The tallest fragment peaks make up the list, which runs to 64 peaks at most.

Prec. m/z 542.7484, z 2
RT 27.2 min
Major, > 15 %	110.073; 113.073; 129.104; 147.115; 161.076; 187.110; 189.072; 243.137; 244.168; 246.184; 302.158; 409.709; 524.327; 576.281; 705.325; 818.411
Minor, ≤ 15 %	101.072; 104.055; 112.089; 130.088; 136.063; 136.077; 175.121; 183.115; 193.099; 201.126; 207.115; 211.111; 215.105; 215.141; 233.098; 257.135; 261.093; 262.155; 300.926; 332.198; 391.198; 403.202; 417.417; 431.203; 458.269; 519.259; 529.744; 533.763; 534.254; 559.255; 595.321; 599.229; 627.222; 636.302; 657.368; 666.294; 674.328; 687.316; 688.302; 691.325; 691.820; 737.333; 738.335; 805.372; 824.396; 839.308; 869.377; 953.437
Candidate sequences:
#1 MENDHPDVK - 80%
Neutral mass: 1083.482 Da
Matched peaks:
m/z 129.104: y1-H2O
m/z 110.073: immonium H
m/z 246.184: y2
m/z 147.115: y1
m/z 104.055: immonium M
m/z 839.308: b7
m/z 130.088: y1-NH3
m/z 458.269: y4
m/z 233.098: a2
m/z 824.396: y7
m/z 261.093: b2
m/z 595.321: y5
m/z 627.222: b5
m/z 599.229: a5
m/z 953.437: y8

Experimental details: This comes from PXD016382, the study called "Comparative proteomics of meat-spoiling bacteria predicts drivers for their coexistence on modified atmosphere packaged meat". The sample: material: bacterial cells; medium: meat simulation medium; time: exponential growth phase. For digestion, trypsin was used. The measurements used Q Exactive HF-X as the mass spectrometer and HCD for fragmentation.